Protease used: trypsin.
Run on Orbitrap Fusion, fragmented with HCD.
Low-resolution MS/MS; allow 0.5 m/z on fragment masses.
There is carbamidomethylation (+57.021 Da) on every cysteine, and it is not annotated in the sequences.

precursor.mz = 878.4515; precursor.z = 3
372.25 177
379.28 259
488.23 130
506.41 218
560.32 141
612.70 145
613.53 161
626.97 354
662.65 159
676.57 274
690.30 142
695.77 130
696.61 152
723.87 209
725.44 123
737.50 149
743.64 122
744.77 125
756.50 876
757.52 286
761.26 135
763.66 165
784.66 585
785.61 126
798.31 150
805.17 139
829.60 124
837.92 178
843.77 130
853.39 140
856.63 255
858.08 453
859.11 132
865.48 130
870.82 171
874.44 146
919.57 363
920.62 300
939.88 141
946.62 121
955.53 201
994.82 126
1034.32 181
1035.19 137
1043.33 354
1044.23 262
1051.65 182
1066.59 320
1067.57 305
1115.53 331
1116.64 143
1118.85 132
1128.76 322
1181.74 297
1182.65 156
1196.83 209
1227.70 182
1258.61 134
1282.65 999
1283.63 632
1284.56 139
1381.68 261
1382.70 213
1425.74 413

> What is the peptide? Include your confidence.
  LQHHNLLVCHVTDFYPGSIQVR: 99%

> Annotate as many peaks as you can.
m/z 1282.65: y11
m/z 756.50: y7
m/z 1283.63: y11 M+1
m/z 784.66: b13^2
m/z 858.08: b14^2
m/z 919.57: y8
m/z 626.97: b10^2 or b15^3
m/z 1115.53: b9
m/z 1066.59: y9
m/z 1181.74: y10
m/z 757.52: y7 M+1
m/z 676.57: b11^2
m/z 1381.68: y12
m/z 379.28: b3
m/z 856.63: b7
m/z 1382.70: y12 M+1
m/z 1196.83: y20^2
m/z 955.53: b8
m/z 372.25: b6^2
m/z 1182.65: y10 M+1
m/z 798.31: y20^3
m/z 939.88: b15^2
m/z 725.44: b6-18
m/z 743.64: b6

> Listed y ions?
y7, y8, y9, y10, y11, y12 and y20.

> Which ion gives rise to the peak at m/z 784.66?
m/z 784.66 is due to b13^2, that is, the first 13 residues (LQHHNLLVCHVTD), charge 2+.

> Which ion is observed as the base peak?
m/z 1282.65 is identified as y11, representing the last 11 residues (TDFYPGSIQVR), charge 1+.

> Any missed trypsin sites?
Missed cleavages: none.